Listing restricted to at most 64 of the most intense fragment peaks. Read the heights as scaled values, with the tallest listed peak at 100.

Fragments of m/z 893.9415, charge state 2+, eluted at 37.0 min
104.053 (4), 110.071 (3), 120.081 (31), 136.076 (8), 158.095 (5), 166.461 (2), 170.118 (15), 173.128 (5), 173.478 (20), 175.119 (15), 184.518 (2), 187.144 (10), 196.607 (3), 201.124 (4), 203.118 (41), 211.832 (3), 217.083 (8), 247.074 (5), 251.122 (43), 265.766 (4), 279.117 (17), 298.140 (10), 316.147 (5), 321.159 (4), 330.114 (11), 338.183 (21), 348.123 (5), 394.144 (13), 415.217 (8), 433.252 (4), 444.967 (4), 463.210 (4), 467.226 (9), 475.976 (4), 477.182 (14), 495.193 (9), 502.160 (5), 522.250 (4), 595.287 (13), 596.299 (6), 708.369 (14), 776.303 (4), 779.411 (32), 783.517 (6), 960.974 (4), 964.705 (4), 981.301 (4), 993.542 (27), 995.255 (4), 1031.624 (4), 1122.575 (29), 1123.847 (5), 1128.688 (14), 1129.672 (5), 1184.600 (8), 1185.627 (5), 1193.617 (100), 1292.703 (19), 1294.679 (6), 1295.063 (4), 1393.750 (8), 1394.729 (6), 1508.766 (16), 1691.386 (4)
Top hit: FMDTVAEK[+86.0368]ALQEYR - 0.90
PTMs: hydroxyisobutyrylation on K8; Bond coverage: 12 of 13; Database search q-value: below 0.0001; Species: Mus musculus
What each peak is: 175.119 -> y1, 338.183 -> y2, 467.226 -> y3, 595.287 -> y4, 708.369 -> y5, 779.411 -> y6, 993.542 -> y7, 1122.575 -> y8, 1193.617 -> y9, 1292.703 -> y10, 1393.750 -> y11, 1508.766 -> y12, 279.117 -> b2, 394.144 -> b3, 495.193 -> b4, 158.095 -> y1-NH3, 321.159 -> y2-NH3, 477.182 -> b4-H2O, 251.122 -> a2, 173.128 -> internal TV-CO, 201.124 -> internal TV, 217.083 -> internal DT, 247.074 -> internal MD, 330.114 -> internal MDT-H2O, 348.123 -> internal MDT, 415.217 -> internal AEK[+86.0368], 104.053 -> immonium M, 120.081 -> immonium F, 136.076 -> immonium Y

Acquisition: This sample is of Mus musculus origin. Brain tissue lysed in 8 M urea, reduced, alkylated, trypsin digested; lactylpeptides enriched with pan anti-lactyllysine antibody beads; nanoLC (EASY-nLC 1000, 15 cm C18) on Q Exactive Plus, DDA top 12. The peptides come from proteins digested with trypsin. Instrument: Q Exactive Plus (fragmentation by HCD).